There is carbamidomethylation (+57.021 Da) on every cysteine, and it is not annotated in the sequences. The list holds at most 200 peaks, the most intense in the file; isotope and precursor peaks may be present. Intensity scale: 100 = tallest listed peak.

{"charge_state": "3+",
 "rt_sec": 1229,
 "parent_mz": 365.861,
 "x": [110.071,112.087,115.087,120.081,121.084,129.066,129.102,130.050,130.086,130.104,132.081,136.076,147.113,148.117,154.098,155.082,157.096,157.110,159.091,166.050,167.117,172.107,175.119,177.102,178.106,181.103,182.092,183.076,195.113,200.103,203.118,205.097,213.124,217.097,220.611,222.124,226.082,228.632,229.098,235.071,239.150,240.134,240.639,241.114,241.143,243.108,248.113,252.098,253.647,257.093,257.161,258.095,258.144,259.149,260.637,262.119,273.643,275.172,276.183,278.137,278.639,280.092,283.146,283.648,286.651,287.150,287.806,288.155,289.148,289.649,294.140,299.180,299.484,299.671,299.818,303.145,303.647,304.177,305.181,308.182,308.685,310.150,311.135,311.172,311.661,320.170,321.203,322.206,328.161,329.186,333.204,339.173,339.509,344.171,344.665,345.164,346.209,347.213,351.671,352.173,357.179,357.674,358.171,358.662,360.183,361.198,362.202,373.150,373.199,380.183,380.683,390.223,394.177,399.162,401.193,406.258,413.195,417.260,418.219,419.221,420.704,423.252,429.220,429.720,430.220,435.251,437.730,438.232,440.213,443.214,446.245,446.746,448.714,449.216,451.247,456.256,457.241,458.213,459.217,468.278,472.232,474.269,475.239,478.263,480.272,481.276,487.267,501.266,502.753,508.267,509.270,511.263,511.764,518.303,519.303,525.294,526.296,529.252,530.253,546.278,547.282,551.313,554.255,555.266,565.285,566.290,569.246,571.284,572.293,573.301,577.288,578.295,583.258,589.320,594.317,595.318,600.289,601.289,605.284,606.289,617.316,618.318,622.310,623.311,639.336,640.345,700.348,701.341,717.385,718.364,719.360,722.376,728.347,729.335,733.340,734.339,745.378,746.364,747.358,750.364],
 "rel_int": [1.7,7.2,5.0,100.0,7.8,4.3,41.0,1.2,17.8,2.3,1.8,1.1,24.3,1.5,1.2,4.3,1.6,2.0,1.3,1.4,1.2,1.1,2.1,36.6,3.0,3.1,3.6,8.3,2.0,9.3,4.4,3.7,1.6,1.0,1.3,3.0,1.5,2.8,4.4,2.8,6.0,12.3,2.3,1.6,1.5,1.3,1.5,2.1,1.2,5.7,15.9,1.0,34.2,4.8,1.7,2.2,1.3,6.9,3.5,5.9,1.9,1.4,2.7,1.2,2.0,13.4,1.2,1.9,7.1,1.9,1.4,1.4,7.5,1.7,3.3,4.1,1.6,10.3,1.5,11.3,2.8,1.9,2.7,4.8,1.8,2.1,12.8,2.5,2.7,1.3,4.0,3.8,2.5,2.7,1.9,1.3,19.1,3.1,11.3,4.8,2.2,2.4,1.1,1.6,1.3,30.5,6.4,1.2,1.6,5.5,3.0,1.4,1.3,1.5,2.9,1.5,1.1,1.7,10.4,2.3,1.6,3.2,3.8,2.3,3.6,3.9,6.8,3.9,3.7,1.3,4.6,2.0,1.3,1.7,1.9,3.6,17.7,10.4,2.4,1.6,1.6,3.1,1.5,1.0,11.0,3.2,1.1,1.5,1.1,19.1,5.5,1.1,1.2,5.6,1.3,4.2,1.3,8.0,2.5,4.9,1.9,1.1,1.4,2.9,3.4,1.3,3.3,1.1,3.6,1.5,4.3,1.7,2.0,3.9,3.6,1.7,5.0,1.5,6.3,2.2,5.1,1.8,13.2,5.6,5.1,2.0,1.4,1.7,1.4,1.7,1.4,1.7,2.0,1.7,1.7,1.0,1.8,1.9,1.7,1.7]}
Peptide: GFRFNQAQK
Probability: 99%
Calculated mass: 1094.5621 Da | Matched intensity: 59% | Backbone bonds with an ion: 7 of 8 | Precursor neutral mass: 1094.561 Da
What each peak is:
* 112.087 = imm(R-NH3)
* 120.081 = imm(F)
* 121.084 = imm(F) iso1
* 129.102 = y1-H2O
* 130.086 = y1-NH3
* 130.104 = y1-H2O iso1
* 147.113 = y1
* 148.117 = y1 iso1
* 172.107 = int. QA-CO
* 177.102 = a2
* 178.106 = a2 iso1
* 181.103 = b3(2+)
* 200.103 = int. QA
* 205.097 = b2
* 243.108 = int. NQ
* 257.161 = y2-H2O
* 258.144 = y2-NH3
* 259.149 = y2-NH3 iso1
* 262.119 = int. FN
* 275.172 = y2
* 276.183 = int. FR-CO
* 303.145 = b5-NH3(2+)
* 303.647 = b5-NH3(2+) iso1
* 304.177 = int. FR
* 305.181 = int. FR iso1
* 311.661 = b5(2+)
* 328.161 = int. QAQ
* 329.186 = y3-NH3
* 333.204 = a3
* 344.171 = b3-NH3
* 346.209 = y3
* 347.213 = y3 iso1
* 360.183 = prec-NH3(3+)
* 361.198 = b3
* 362.202 = b3 iso1
* 418.219 = int. RFN
* 419.221 = int. RFN iso1
* 437.730 = y7-NH3(2+)
* 438.232 = y7-NH3(2+) iso1
* 446.245 = y7(2+)
* 446.746 = y7(2+) iso1
* 451.247 = int. FRF
* 456.256 = y4-H2O
* 457.241 = y4-NH3
* 474.269 = y4
* 475.239 = b8(2+)
* 480.272 = a4
* 481.276 = a4 iso1
* 508.267 = b4
* 509.270 = b4 iso1
* 511.263 = y8-NH3(2+)
* 511.764 = y8-NH3(2+) iso1
* 546.278 = int. RFNQ
* 547.282 = int. RFNQ iso1
* 565.285 = int. FRFN
* 566.290 = int. FRFN iso1
* 571.284 = y5-NH3
* 594.317 = a5
* 595.318 = a5 iso1
* 605.284 = b5-NH3
* 606.289 = b5-NH3 iso1
* 622.310 = b5
* 623.311 = b5 iso1
* 722.376 = a6
* 733.340 = b6-NH3
* 734.339 = b6-NH3 iso1
* 750.364 = b6

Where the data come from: Experimental condition: run type: standard. Acquired with HCD fragmentation. Material: synthetic peptides.